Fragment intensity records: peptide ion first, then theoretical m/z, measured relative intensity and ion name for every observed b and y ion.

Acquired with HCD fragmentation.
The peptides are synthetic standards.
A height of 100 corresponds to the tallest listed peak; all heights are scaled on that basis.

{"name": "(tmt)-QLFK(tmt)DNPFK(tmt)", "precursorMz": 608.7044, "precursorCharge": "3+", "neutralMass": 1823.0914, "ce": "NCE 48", "MZ": [120.0811, 310.7021, 358.2288, 376.2757, 471.3128, 488.3232, 523.3442, 545.8367, 602.8582, 603.8660, 618.3813, 620.3969, 651.3845, 677.4002, 733.9422, 734.4398, 849.4668, 1090.6661], "I": [10.0, 2.0, 100.0, 59.0, 35.0, 4.0, 16.0, 19.0, 7.0, 2.0, 20.0, 35.0, 2.0, 2.0, 2.0, 18.0, 5.0, 1.0], "assignment": ["immonium F", "y3++", "b1", "y1", "b2", "b4++", "y2", "b5++", "b6++", "y6++", "b3", "y3", "b7++", "y7++", "y8++", "y4", "y5", "b5"]}

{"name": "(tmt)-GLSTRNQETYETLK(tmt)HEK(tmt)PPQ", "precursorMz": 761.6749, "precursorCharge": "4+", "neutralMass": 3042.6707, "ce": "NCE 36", "MZ": [147.0764, 244.1292, 341.1819, 372.7319, 429.7534, 482.7743, 487.3078, 558.3040, 608.8278, 661.4033, 694.0528, 698.4398, 717.9453, 729.4001, 739.7391, 754.8807, 768.4691, 782.7533, 805.4046, 827.4824, 832.9904, 901.8393, 914.5221, 964.5413, 965.0460, 1029.5673, 1040.5756, 1173.6263], "I": [14.0, 38.4, 100.0, 10.5, 4.7, 7.0, 12.8, 8.1, 4.7, 9.3, 20.9, 22.1, 4.7, 7.0, 27.9, 16.3, 11.6, 24.4, 9.3, 16.3, 7.0, 20.9, 9.3, 39.5, 7.0, 7.0, 7.0, 10.5], "assignment": ["y1", "y2", "y3", "b5++", "b6++", "y6++", "b3", "b8++", "b9++", "y7++", "b14+++", "y4", "y8++", "y14+++", "b15+++", "b11++", "y9++", "b16+++", "b12++", "y5", "y10++", "b17+++", "y11++", "y6", "y12++", "y13++", "b14++", "b16++"]}

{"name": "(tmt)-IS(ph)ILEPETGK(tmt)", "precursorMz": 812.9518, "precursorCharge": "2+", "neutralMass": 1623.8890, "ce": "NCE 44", "MZ": [343.2543, 376.2757, 433.2972, 510.2526, 534.3448, 623.3367, 663.3875, 736.4208, 760.4402, 889.4828, 1002.5669, 1115.6510], "I": [69.0, 40.0, 44.0, 4.0, 49.0, 2.0, 10.0, 3.0, 100.0, 14.0, 8.0, 2.0], "assignment": ["b1", "y1", "y2", "b2", "y3", "b3", "y4", "b4", "y5", "y6", "y7", "y8"]}

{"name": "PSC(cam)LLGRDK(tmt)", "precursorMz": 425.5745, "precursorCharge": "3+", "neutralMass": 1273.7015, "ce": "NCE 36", "MZ": [185.0921, 324.2055, 345.1227, 352.7163, 376.2757, 409.2583, 465.8003, 491.3027, 545.8157, 589.3317, 899.4404], "I": [7.0, 3.0, 2.0, 8.0, 32.0, 12.0, 16.0, 13.0, 41.0, 100.0, 2.0], "assignment": ["b2", "y3++", "b3", "y4++", "y1", "y5++", "y6++", "y2", "y7++", "y8++", "b8"]}

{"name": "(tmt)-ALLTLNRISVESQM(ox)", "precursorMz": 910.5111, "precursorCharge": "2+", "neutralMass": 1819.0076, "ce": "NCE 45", "MZ": [166.0532, 301.2073, 414.2914, 506.3293, 527.3754, 562.8713, 606.3873, 628.4232, 655.9215, 720.4428, 741.5072, 763.9588, 855.5501, 1011.6512], "I": [7.0, 100.0, 64.0, 10.0, 52.0, 1.0, 7.0, 55.0, 5.0, 9.0, 23.0, 5.0, 18.0, 3.0], "assignment": ["y1", "b1", "b2", "b7++", "b3", "b8++", "b9++", "b4", "b10++", "b11++", "b5", "b12++", "b6", "b7"]}

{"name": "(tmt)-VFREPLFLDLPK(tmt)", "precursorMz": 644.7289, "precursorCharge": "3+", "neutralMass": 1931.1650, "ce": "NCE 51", "MZ": [237.1679, 316.7077, 329.2386, 376.2757, 381.2290, 429.7554, 473.3285, 476.3070, 486.2974, 559.8316, 586.4125, 616.3737, 632.4081, 673.8871, 761.4507, 858.5035, 971.5876, 1118.6560, 1231.7400, 1346.7670], "I": [6.0, 25.0, 66.0, 64.0, 6.0, 11.0, 100.0, 38.0, 8.0, 8.0, 12.0, 16.0, 10.0, 8.0, 6.0, 3.0, 5.0, 6.0, 1.0, 7.0], "assignment": ["y2++", "b3++", "b1", "y1", "b4++", "b5++", "y2", "b2", "b6++", "b7++", "y3", "b8++", "b3", "b9++", "b4", "b5", "b6", "b7", "b8", "b9"]}

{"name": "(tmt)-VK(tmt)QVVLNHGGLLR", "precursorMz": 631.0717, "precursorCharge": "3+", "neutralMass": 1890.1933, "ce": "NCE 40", "MZ": [175.1190, 288.2030, 326.6981, 329.2386, 343.7519, 407.7812, 457.3154, 458.3085, 506.8496, 515.3300, 563.3916, 620.4131, 652.3889, 686.4965, 688.9426, 745.9640, 766.4318, 781.9882, 814.5551, 859.0481, 879.5159, 913.6235, 978.5844, 1012.6919, 1077.6527, 1205.7113, 1239.8190], "I": [100.0, 10.9, 13.0, 28.3, 15.2, 89.1, 82.6, 15.2, 54.3, 47.8, 28.3, 47.8, 26.1, 6.5, 4.3, 8.7, 30.4, 17.4, 10.9, 8.7, 26.1, 6.5, 19.6, 4.3, 4.3, 6.5, 4.3], "assignment": ["y1", "y2", "y6++", "b1", "b2++", "b3++", "b4++", "y4", "b5++", "y5", "b6++", "b7++", "y6", "b2", "b8++", "b10++", "y7", "y12++", "b3", "b12++", "y8", "b4", "y9", "b5", "y10", "y11", "b7"]}